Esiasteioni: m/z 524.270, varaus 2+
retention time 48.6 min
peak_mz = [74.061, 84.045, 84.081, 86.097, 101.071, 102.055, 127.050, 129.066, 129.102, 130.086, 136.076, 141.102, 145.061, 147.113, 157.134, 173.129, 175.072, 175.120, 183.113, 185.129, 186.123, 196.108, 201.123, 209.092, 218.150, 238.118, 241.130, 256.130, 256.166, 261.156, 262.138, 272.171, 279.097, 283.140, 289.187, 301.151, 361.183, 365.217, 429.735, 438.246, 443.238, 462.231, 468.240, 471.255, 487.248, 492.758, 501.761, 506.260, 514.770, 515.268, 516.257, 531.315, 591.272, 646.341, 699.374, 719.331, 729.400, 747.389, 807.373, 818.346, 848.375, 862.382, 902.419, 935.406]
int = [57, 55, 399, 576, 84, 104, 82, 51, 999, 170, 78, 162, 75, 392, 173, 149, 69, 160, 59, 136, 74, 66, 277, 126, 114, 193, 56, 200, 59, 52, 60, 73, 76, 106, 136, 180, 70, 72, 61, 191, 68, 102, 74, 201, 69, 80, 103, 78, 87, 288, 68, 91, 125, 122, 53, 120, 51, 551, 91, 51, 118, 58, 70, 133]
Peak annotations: 74.061 (immonium T) | 84.045 (immonium E-H2O) | 84.081 (immonium K-NH3) | 86.097 (immonium L/I) | 102.055 (immonium E) | 129.102 (y1-H2O) | 130.086 (y1-NH3) | 145.061 (a1) | 147.113 (y1) | 201.123 (y2-NH3) | 218.150 (y2) | 283.140 (b2-H2O) | 289.187 (y3) | 301.151 (b2) | 429.735 (y8-NH3++) | 438.246 (y8++) | 515.268 (p-H2O++) | 531.315 (y5) | 646.341 (y6) | 747.389 (y7)
Best hit: [Carbamidomethyl]-DKTDIEAAK
Conf.: likely
Not ruled out: D[Carbamidomethyl]KTDIEAAK (unlikely)
Neutral mass: 1046.525 Da

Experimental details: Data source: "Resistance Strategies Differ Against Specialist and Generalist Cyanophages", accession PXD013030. Experimental condition: organism: Synechococcus; treatment: cyanophage infection. The enzyme used for digestion was trypsin. The mass spectrometer used was Q Exactive, with HCD as the fragmentation method.